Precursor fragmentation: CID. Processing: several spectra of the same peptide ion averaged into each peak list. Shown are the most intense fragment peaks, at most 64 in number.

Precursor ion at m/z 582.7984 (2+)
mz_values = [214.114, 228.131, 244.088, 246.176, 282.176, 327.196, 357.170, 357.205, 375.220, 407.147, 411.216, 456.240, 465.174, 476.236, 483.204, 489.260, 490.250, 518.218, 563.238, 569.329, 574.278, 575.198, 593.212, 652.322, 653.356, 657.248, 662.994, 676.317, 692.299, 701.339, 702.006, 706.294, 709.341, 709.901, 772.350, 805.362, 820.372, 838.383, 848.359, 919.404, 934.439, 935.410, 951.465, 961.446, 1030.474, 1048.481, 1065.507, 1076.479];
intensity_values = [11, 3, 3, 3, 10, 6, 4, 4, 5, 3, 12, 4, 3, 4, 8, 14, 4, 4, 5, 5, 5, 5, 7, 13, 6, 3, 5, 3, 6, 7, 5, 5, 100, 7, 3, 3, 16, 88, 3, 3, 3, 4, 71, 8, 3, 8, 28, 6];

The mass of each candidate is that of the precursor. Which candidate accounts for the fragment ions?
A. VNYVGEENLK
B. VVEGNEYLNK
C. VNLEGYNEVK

Option C, VNLEGYNEVK. Looking at matched b and y ions, we get 4 for A, 1 for B and 14 for C.

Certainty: 0.99
Interpreted peaks: 214.114 -> b2+ | 228.131 -> internal NL | 244.088 -> internal NE | 246.176 -> y2+ | 327.196 -> b3+ | 357.170 -> internal NLE | 357.205 -> y3-H2O+ | 375.220 -> y3+ | 407.147 -> internal YNE | 456.240 -> b4+ | 476.236 -> y8++ | 489.260 -> y4+ | 574.278 -> prec-NH3++ | 652.322 -> y5+ | 676.317 -> b6+ | 709.341 -> y6+ | 772.350 -> b7-H2O+ | 820.372 -> y7-H2O+ | 838.383 -> y7+ | 919.404 -> b8+ | 934.439 -> y8-NH3+ | 951.465 -> y8+ | 1048.481 -> y9-NH3+ | 1065.507 -> y9+